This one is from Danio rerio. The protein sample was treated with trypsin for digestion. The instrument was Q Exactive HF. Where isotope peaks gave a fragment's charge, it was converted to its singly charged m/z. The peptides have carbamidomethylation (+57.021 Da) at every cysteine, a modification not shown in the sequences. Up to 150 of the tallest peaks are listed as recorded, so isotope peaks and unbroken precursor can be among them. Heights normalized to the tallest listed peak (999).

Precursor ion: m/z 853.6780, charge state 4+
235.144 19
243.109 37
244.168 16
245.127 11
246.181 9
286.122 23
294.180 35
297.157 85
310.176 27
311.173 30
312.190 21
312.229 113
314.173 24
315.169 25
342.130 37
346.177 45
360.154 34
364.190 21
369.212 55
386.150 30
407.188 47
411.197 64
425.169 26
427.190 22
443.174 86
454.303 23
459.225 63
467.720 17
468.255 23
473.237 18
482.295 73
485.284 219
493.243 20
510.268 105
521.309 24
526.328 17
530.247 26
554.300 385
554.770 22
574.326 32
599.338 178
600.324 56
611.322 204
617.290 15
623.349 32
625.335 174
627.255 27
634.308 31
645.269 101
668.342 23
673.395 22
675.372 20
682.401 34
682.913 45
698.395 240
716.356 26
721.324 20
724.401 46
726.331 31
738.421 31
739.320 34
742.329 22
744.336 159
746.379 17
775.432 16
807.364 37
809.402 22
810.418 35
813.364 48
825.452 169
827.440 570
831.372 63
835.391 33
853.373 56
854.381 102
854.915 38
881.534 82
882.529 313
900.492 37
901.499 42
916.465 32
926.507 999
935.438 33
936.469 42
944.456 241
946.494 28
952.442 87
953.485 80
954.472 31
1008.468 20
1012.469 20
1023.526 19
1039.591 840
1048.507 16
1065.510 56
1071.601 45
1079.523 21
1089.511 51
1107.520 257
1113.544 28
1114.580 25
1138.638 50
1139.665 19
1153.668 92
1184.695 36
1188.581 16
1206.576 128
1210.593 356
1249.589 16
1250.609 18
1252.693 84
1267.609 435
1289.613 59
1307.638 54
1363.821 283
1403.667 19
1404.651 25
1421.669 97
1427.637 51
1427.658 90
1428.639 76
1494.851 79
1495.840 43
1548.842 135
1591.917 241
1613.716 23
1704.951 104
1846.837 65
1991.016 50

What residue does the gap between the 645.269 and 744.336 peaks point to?
A residue mass of 99.068, that of valine (V), matches the observed gap of 99.067.

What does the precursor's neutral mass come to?
(m/z − 1.00728) × 4 = 3410.683 Da.

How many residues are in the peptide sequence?
Number of residues: 32.

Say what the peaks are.
926.507  y9
1039.591  y10
827.440  y8
1107.520  b10
944.456  b9
698.395  y7
485.284  y5
825.452  y16^2+
744.336  b7
1548.842  y15
1206.576  b11
312.229  internal VIV
510.268  internal PAQNV
645.269  b6
1421.669  b13
443.174  internal PDET
297.157  internal PAQ
1252.693  y12
1846.837  b17-NH3
411.197  internal PAQN
459.225  internal PFDV
831.372  b8
1289.613  b12-H2O
1307.638  b12
1089.511  b10-H2O
1991.016  y19
813.364  b8-H2O
346.177  internal SIY-H2O
342.130  internal PDE
243.109  internal QN
810.418  y8-NH3
360.154  internal PFD
916.465  a9
623.349  internal PAQNVI
726.331  b7-H2O
311.173  internal VNP
627.255  b6-H2O
530.247  b5
315.169  internal VTN
1404.651  b13-NH3
468.255  y5-NH3
286.122  b3
1079.523  a10
364.190  internal SIY
1403.667  b13-H2O
1188.581  b11-H2O
245.127  internal PF

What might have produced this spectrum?
PGMPFDVSIYVTNPDETPAQNVIVEVNPGGVR, probability 99%

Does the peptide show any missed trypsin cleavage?
Zero.

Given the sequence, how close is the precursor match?
m/z (calc) = 853.6777; error = +0.4 ppm.

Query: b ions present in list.
b3, b5, b6, b7, b8, b9, b10, b11, b12 and b13.